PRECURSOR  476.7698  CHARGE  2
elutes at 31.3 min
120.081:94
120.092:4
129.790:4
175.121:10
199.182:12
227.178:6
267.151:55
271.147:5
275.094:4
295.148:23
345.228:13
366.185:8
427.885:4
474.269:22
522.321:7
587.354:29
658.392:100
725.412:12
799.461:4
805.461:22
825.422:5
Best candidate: FFAIEGLR [0.99]
Molecular formula: C46H69N11O11; Calculated monoisotopic mass: 951.5178 Da; Error: +7.6 ppm; Bonds covered: 6 of 7; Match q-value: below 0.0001; Source protein: NarL family transcriptional regulator (C3Y92_16665, A0A4P6HNF1); Protein positions: 68-75; Neutral mass: 951.525 Da
Peak labels: [(120.081, "imm F"), (175.121, "y1"), (267.151, "a2"), (295.148, "b2"), (345.228, "y3"), (366.185, "b3"), (474.269, "y4"), (587.354, "y5"), (658.392, "y6"), (805.461, "y7")]

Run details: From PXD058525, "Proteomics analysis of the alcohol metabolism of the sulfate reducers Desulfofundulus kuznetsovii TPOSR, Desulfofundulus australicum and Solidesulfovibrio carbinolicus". Sample conditions: material: cells; genotype: wild type; treatment: electron donor: ethanol; dose: 20 mM; medium: sulfate basal medium with cobalt and vitamin B12; time: mid-exponential phase. Proteins were proteolysed with trypsin. Acquisition: HCD on Orbitrap Exploris 480.